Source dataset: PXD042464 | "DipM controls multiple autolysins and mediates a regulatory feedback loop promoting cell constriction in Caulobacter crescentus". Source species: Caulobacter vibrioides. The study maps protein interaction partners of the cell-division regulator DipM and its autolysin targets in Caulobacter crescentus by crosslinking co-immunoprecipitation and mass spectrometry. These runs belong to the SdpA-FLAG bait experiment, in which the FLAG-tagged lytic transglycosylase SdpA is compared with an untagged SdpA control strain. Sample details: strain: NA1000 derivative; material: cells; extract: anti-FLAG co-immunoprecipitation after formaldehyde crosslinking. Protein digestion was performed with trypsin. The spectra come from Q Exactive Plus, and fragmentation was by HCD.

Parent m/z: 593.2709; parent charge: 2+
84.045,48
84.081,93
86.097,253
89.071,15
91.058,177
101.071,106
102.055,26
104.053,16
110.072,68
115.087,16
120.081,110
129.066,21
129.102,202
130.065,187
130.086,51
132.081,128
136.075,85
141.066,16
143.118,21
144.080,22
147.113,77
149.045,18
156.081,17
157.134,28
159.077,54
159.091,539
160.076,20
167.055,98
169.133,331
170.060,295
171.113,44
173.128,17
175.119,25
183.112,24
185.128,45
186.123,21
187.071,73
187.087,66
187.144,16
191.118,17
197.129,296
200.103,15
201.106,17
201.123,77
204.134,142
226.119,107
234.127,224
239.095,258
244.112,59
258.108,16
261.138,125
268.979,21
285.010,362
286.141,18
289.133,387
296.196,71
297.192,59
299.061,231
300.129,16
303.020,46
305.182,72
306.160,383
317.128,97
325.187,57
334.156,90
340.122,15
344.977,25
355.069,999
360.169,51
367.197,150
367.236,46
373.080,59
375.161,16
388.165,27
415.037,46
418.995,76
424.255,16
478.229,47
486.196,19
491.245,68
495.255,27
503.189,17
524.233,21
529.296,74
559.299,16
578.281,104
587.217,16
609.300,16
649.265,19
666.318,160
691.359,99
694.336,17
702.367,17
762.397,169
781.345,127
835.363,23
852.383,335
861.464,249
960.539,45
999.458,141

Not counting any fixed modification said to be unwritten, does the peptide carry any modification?
No reportable modification.

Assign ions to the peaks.
147.113 -> y1+ +K, 204.134 -> y2+ +G, 367.197 -> y3+ +Y, 495.255 -> y4+ +Q, 609.300 -> y5+ +N, 666.318 -> y6+ +G, 781.345 -> y7+ +D, 852.383 -> y8+ +A, 999.458 -> y9+ +F, 334.156 -> b2+ +WF, 129.102 -> y1-H2O+, 130.086 -> y1-NH3+, 186.123 -> y2-H2O+, 478.229 -> y4-NH3+, 835.363 -> y8-NH3+, 306.160 -> a2+, 300.129 -> int(GNQ), 84.045 -> immonium Q-NH3, 84.081 -> immonium K-NH3, 101.071 -> immonium Q, 120.081 -> immonium F, 136.075 -> immonium Y, 159.091 -> immonium W

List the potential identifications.
- WFADGNQYGK (very strong)
Probable co-eluting peptide: GAPVVALSGETGK [z=2] - 129.066 -> b2+, 226.119 -> b3+, 305.182 -> y3+, 325.187 -> b4+, 424.255 -> b5+, 491.245 -> y5+, 578.281 -> y6+, 691.359 -> y7+, 762.397 -> y8+, 861.464 -> y9+, 960.539 -> y10+